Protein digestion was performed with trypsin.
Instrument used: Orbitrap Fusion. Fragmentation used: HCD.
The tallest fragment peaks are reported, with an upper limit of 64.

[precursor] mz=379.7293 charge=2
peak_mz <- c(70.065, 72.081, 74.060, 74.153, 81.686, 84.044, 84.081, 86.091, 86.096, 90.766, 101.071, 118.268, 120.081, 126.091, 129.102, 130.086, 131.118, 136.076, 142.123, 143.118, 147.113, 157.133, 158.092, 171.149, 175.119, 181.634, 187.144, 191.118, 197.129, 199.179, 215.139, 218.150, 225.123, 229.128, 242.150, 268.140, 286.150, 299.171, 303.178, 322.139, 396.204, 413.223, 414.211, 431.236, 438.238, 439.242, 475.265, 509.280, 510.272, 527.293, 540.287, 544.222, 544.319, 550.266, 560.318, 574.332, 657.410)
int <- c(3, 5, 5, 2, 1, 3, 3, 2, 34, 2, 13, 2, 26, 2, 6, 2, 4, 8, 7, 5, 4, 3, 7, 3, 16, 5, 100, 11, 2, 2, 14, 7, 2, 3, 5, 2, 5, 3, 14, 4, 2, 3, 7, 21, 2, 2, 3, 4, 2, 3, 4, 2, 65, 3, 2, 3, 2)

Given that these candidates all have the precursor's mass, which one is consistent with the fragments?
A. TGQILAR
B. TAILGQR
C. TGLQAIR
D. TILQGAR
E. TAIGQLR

Answer: D (TILQGAR). Looking at matched b and y ions, we get 2 for A, 3 for B, 2 for C, 6 for D and 2 for E.

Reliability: strong, 95%
Fragment assignments: y1 (175.119); y3 (303.178); y4 (431.236); y5 (544.319); y6 (657.410); b2 (215.139); y1-NH3 (158.092); y2-NH3 (229.128); y3-NH3 (286.150); y4-H2O (413.223); y4-NH3 (414.211); y5-NH3 (527.293); b2-H2O (197.129); a1 (74.060); a2 (187.144); internal LQ (242.150); internal LQG (299.171); imm(Q-NH3) (84.044); imm(L/I) (86.096); imm(Q) (101.071)